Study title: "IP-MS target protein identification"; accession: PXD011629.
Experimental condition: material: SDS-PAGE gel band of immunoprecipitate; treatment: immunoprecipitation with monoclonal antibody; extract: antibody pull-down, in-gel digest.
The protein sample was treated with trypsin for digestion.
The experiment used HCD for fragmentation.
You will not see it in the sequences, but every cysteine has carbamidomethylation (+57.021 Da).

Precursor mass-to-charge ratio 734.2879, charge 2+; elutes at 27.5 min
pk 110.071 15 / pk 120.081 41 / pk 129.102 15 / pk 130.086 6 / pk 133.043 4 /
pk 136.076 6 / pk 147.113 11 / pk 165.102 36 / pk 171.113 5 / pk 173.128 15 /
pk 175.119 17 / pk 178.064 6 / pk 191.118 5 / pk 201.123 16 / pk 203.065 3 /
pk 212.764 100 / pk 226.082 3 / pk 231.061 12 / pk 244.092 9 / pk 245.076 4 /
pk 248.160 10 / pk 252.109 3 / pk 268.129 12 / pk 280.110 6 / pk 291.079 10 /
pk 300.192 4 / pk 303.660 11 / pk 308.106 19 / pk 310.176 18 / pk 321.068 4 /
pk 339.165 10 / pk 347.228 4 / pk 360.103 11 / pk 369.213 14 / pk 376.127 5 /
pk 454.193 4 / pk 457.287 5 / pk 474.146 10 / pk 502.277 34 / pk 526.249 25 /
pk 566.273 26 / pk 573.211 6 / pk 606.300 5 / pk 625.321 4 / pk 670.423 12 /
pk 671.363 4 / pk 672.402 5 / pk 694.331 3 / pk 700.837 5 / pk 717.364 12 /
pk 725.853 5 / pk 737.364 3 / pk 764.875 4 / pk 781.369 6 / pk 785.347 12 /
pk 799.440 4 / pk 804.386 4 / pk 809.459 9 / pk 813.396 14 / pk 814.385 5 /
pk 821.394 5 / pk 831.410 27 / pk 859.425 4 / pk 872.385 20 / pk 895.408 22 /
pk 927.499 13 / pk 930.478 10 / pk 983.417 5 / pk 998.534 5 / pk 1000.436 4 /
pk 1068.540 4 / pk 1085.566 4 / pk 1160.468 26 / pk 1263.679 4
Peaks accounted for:
* 147.113 = y1 +K
* 310.176 = y2 +Y
* 526.249 = y4 +SE
* 625.321 = y5 +V
* 785.347 = y6 +C
* 872.385 = y7 +S
* 1000.436 = y8 +Q
* 1160.468 = y9 +C
* 308.106 = b2 +FC
* 129.102 = y1-H2O
* 130.086 = y1-NH3
* 983.417 = y8-NH3
* 280.110 = a2
* 376.127 = int. CQS
* 120.081 = imm(F)
* 133.043 = imm(C(cam))
* 136.076 = imm(Y)
Ranked matches:
1) FCCQSCVSEYK: 0.99
Mass error: -1.1 ppm | Explained intensity: 27% | Bond coverage: 8 of 10 | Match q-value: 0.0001 | Species: Homo sapiens | Measured neutral mass: 1466.561 Da
Probable second peptide in the scan: DDENVNSQPFM[Oxidation]R (2+, m/z 734.31): y1 175.119, b2 231.061, b3 360.103, b4 474.146, y4 566.273, b5 573.211, y5 694.331, y6 781.369, y7 895.408